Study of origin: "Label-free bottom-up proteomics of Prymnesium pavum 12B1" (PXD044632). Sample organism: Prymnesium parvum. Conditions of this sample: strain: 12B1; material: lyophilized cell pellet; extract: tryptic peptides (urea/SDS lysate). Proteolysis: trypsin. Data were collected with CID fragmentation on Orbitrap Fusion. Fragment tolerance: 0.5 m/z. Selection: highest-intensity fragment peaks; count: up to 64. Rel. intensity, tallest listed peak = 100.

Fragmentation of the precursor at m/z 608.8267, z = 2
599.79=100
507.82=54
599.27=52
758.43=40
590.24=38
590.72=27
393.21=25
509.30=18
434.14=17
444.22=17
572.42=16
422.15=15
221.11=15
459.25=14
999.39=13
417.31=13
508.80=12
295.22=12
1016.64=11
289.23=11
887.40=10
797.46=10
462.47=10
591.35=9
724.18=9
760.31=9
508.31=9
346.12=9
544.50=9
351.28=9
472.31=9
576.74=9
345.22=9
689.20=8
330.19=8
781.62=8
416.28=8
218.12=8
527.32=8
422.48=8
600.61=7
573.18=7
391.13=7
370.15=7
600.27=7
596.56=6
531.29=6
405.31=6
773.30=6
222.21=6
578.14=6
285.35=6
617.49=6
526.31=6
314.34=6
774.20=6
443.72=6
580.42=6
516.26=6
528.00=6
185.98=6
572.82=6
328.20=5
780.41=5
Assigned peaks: 218.12 [y2 +AK], 346.12 [y3 +Q], 572.42 [y5 +II], 351.28 [y6 2+ +E], 758.43 [y7 +G], 443.72 [y8 2+ +K], 472.31 [y9 2+ +G], 507.82 [y10 2+ +A], 516.26 [b6], 999.39 [b10], 328.20 [y3-H2O], 459.25 [b5 or y4], 599.79 [parent-H2O 2+]
Proposed peptides:
1) SDAGKGEIIQAK [0.99]
Modified residues: none | Calculated mass: 1215.6459 Da | Precursor error: -5.8 ppm | Intensity explained: 34% | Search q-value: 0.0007 | From protein: KIF-binding protein (AB1Y20_009454, A0AB34K467) | Observed mass: 1215.639 Da